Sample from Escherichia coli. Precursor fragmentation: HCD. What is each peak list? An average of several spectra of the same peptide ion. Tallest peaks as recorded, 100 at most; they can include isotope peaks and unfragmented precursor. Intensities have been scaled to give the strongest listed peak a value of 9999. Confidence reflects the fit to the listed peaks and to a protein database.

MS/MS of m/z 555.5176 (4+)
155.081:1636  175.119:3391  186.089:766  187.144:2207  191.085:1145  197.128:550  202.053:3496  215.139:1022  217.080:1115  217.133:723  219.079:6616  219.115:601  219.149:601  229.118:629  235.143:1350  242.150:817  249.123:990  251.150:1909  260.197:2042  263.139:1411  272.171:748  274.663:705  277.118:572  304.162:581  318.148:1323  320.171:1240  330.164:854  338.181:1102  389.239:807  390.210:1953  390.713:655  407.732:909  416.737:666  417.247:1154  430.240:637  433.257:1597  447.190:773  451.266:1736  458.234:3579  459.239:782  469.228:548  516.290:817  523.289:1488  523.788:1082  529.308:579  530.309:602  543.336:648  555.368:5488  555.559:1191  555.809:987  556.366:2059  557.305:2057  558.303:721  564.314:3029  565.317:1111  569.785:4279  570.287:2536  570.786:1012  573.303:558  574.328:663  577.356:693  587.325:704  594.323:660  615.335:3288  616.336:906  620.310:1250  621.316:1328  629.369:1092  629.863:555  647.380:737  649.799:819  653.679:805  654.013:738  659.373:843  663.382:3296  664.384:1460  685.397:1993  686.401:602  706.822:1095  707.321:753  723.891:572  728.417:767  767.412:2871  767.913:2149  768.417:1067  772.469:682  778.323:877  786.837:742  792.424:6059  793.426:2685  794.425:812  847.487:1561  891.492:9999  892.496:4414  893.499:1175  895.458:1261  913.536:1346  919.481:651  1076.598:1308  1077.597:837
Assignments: 175.12: y1 +R, 577.36: y4 +RVF, 390.21: y6++ +SD, 569.79: y9++ +PFN[Deamidated], 649.80: y10++ +C[Carbamidomethyl], 706.82: y11++ +N, 786.84: y12++ +C[Carbamidomethyl], 251.15: b2 +LH, 338.18: b3 +S, 451.27: b4 +I, 274.66: b5++ +P, 647.38: b6 +V, 778.32: y12-NH3++, 320.17: b3-H2O, 433.26: b4-H2O, 217.13: b4-H2O++, 530.31: b5-H2O, 447.19: internal PFN[Deamidated]S, 458.23: internal SDRV, 390.71: y6++ isotope, 459.24: internal SDRV isotope, 570.29: y9++ isotope, 570.79: y9++ 2nd isotope, 707.32: y11++ isotope
Best hit: LHSIPVC[Carbamidomethyl]NC[Carbamidomethyl]PFN[Deamidated]SDRVFR
Confidence: confident, 99%
Chemical formula: C96H147N29O28S2
Calculated mass: 2218.0412 Da
Explained intensity: 23%
Cleavages seen: 11 of 17